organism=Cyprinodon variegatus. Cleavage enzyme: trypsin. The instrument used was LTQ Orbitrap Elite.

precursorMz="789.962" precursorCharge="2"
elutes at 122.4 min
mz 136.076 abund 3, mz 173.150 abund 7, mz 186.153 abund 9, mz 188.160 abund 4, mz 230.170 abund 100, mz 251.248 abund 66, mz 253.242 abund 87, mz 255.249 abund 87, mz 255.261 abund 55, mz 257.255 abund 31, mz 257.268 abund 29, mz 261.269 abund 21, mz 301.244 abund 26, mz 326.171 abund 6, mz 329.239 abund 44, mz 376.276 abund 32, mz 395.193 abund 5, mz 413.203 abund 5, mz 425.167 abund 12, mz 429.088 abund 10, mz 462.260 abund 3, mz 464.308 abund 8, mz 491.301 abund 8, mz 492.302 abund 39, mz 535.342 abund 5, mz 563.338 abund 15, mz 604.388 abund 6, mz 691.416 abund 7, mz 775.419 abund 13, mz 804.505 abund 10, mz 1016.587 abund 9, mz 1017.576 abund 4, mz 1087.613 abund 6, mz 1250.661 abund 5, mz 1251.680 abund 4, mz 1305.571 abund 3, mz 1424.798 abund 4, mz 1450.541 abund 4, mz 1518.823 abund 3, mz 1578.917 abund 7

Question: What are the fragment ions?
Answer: imm(Y) at 136.076; whole tag at 230.170; a1 at 301.244; int. PDL at 326.171; b1 at 329.239; y1 at 376.276; int. PDLS at 413.203; a2 at 464.308; y2 at 491.301; b2 at 492.302; a3 at 535.342; b3 at 563.338; y3 at 604.388; y4 at 691.416; b5 at 775.419; y5 at 804.505; y7 at 1016.587; y8 at 1087.613; precursor at 1578.917

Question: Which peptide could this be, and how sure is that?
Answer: [TMT6plex]-VYAPDLSIDK[TMT6plex]
Estimated confidence: 99%

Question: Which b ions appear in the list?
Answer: b1, b2, b3 and b5.

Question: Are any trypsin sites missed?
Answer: No site was missed.